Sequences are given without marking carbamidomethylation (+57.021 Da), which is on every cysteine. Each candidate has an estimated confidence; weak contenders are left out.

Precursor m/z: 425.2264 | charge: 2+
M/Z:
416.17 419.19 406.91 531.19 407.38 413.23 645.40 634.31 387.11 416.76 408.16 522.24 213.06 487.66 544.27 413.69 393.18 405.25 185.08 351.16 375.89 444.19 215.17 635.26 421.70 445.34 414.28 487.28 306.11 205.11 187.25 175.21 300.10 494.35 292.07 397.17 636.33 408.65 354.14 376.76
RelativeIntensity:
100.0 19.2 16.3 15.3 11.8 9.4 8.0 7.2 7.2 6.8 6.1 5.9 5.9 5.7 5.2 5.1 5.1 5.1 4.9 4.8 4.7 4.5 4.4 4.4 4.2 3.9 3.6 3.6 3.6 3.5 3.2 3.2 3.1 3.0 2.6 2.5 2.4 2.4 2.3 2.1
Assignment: GM(ox)TVQGLK
Probability: 35%
Other possibilities: GM(ox)TVVQAK 25%; none of these 40%
More than one sequence is compatible with the scan.
Identified fragments (top candidate): 416.17 prec-H2O 2+, 645.40 y6, 387.11 b4-H2O, 544.27 y5, 405.25 b4, 306.11 b3, 205.11 b2

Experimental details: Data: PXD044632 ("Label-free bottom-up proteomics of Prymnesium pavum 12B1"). The sample derives from Prymnesium parvum. Recorded for this sample: strain: 12B1; material: lyophilized cell pellet; extract: tryptic peptides (urea/SDS lysate). The peptides come from proteins digested with trypsin. Acquired on Orbitrap Fusion with CID. Fragments were measured at unit resolution, so match them within 0.5 m/z.